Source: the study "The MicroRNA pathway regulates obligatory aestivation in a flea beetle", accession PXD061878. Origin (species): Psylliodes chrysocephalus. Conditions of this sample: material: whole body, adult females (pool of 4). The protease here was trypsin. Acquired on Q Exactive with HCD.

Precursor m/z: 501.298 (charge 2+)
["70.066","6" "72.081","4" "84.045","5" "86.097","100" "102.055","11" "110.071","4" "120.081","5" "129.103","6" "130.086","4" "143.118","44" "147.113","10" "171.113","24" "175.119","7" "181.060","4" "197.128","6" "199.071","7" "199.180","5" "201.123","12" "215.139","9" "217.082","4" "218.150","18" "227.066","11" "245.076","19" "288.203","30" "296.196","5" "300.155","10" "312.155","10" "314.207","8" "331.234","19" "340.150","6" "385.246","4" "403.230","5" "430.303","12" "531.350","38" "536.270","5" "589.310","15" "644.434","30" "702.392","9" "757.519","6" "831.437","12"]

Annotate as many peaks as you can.
y_1 +K (147.113), y_2 +A (218.150), y_3 +L (331.234), y_4 +V (430.303), y_5 +T (531.350), y_6 +L (644.434), y_7 +I (757.519), b_2 +ED (245.076), y_1-H2O (129.103), y_1-NH3 (130.086), y_2-NH3 (201.123), y_3-NH3 (314.207), b_2-H2O (227.066), b_3-H2O (340.150), a_1 (102.055), a_2 (217.082), internal LT-H2O (197.128), internal LT (215.139), internal TVLA (385.246), Imm-V (72.081), Imm-E-H2O (84.045), Imm-L/I (86.097)

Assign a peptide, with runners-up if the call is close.
EDILTVLAK
Match confidence: 99%
Probably mixed in: GIEIWDIR [z=2] - b_2 (171.113), y_1 (175.119), y_2 (288.203), b_3 (300.155), y_3 (403.230), y_4 (589.310), y_5 (702.392), y_6 (831.437)